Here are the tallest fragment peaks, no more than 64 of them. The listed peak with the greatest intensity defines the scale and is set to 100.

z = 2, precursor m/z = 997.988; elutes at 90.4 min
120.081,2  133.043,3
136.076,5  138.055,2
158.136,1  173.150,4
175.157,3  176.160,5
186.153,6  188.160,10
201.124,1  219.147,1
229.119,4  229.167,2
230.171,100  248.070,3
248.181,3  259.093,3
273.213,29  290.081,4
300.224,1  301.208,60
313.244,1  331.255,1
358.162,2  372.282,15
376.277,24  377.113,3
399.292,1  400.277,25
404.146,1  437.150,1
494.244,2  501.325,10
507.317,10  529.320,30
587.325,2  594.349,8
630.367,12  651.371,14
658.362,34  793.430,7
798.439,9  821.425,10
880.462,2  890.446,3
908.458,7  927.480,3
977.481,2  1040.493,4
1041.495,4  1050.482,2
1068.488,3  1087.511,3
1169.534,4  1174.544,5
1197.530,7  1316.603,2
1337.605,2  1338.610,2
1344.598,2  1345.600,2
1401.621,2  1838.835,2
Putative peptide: [TMT6plex]-AVEEYSC[Carbamidomethyl]EFGSMK[TMT6plex]
Confidence: confident, 99%
Elemental formula: C81[13C]8H137N17[15N]2O28S2 | Theoretical neutral mass: 1993.9531 Da | Explained intensity: 91% | Bond coverage: 12 of 12 | From protein: Solute carrier family 25 member 3 (Slc25a3, Q8VEM8) | Location: 46-58 | Species: Mus musculus | Observed mass: 1993.961 Da | Order not shown by the fragments: none
Peak assignments: 376.28 (y1 +K[TMT6plex]); 507.32 (y2 +M); 594.35 (y3 +S); 651.37 (y4 +G); 798.44 (y5 +F); 927.48 (y6 +E); 1087.51 (y7 +C[Carbamidomethyl]); 1174.54 (y8 +S); 1337.61 (y9 +Y); 301.21 (b1 +[TMT6plex]-A); 400.28 (b2 +V); 529.32 (b3 +E); 658.36 (b4 +E); 821.43 (b5 +Y); 908.46 (b6 +S); 1068.49 (b7 +C[Carbamidomethyl]); 1197.53 (b8 +E); 1344.60 (b9 +F); 1401.62 (b10 +G); 890.45 (b6-H2O); 1050.48 (b7-H2O); 273.21 (a1); 372.28 (a2); 501.33 (a3); 630.37 (a4); 793.43 (a5); 880.46 (a6); 1040.49 (a7); 1169.53 (a8); 1316.60 (a9); 201.12 (VE-CO internal); 229.12 (VE internal); 248.07 (SC[Carbamidomethyl] internal); 259.09 (EE internal); 290.08 (C[Carbamidomethyl]E internal); 358.16 (VEE internal); 377.11 (SC[Carbamidomethyl]E internal); 437.15 (C[Carbamidomethyl]EF internal); 120.08 (immonium F); 133.04 (immonium C(cam)); 136.08 (immonium Y); 230.17 (intact tag); 1041.50 (a7 iso1); 1338.61 (y9 iso1); 1345.60 (b9 iso1)

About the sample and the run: The analysed material came from Mus musculus. Mouse model of Parkinson disease expressing A53T alpha-synuclein was compared with the same model carrying a mild mitochondrial protein import clogger (Ant1 mutant). Detergent-insoluble fractions of spinal cord were analysed by TMT proteomics to find co-aggregating mitochondrial proteins. The sample: material: spinal cord, Triton X-100 insoluble fraction; extract: 0.5% Triton X-100 insoluble fraction. The protein sample was treated with trypsin for digestion. Data acquired on Orbitrap Fusion Lumos.